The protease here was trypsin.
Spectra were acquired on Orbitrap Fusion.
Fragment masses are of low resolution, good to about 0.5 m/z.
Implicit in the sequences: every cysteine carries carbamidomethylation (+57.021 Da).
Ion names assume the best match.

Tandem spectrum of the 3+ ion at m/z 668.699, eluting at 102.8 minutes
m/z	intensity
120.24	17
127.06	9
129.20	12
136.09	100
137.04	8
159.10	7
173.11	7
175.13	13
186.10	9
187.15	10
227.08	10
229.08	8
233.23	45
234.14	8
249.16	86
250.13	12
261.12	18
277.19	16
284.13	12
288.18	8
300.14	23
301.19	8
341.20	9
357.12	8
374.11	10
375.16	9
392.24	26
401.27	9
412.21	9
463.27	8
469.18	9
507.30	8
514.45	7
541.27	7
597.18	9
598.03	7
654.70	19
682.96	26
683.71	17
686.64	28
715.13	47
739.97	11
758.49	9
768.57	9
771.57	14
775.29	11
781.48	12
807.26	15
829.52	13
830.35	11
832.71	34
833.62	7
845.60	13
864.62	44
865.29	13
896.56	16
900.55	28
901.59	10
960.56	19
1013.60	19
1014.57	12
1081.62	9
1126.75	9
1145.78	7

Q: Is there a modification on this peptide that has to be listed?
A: Yes, it bears oxidation on M14.

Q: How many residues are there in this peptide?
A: The peptide has 18 residues.

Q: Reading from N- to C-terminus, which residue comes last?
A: Arginine, symbol R.

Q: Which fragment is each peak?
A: 175.13 y(1) +R; 288.18 y(2) +L; 401.27 y(3) +L; 514.45 y(4) +L; 845.60 y(7) +LAM[Oxidation]; 960.56 y(8) +D; 1145.78 y(10) +GK; 686.64 y(12)++ +PE; 715.13 y(13)++ +G; 771.57 y(14)++ +L; 807.26 y(15)++ +A; 864.62 y(16)++ +D; 277.19 b(2) +YI; 392.24 b(3) +D; 463.27 b(4) +A; 374.11 b(3)-H2O; 249.16 a(2); 136.09 immonium Y

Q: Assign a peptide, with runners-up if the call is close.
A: YIDALGPEGKDLAM[Oxidation]LLLR (very strong)

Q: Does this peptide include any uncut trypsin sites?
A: 1 skipped, after K10.